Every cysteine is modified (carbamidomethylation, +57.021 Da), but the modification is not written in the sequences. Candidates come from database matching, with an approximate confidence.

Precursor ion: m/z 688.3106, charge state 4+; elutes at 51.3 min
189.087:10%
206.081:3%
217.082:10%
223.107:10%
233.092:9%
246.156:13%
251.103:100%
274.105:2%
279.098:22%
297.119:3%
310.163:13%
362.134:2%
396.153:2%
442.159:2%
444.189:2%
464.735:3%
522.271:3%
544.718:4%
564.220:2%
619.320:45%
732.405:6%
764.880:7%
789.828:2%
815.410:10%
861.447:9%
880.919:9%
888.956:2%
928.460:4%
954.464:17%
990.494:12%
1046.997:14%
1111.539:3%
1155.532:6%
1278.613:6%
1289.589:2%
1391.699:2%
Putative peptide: DYYSEGQFMTHLCKEEIPFEAR - 99%
PTMs: only the fixed ones
Molecular formula: C122H176N30O39S2
Theoretical neutral mass: 2749.2152 Da
Matched intensity: 85%
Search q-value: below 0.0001
Organism: Caulobacter vibrioides
Neutral mass: 2749.213 Da
Matched peaks: 189.087 = int. SE-CO, 217.082 = int. SE, 246.156 = y2, 251.103 = a2, 274.105 = int. SEG, 279.098 = b2, 310.163 = y5++, 442.159 = b3, 522.271 = y4, 619.320 = y5, 732.405 = y6, 764.880 = y12++, 815.410 = y13++, 861.447 = y7, 880.919 = y14++, 954.464 = y15++, 990.494 = y8, 1046.997 = y17++, 1111.539 = y18++, 1278.613 = y10, 1391.699 = y11

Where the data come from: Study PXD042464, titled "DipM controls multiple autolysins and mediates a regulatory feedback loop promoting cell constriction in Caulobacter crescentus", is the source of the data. Organism of origin: Caulobacter vibrioides. Cleaved with trypsin. Fragment spectra were generated by HCD and measured on Q Exactive Plus.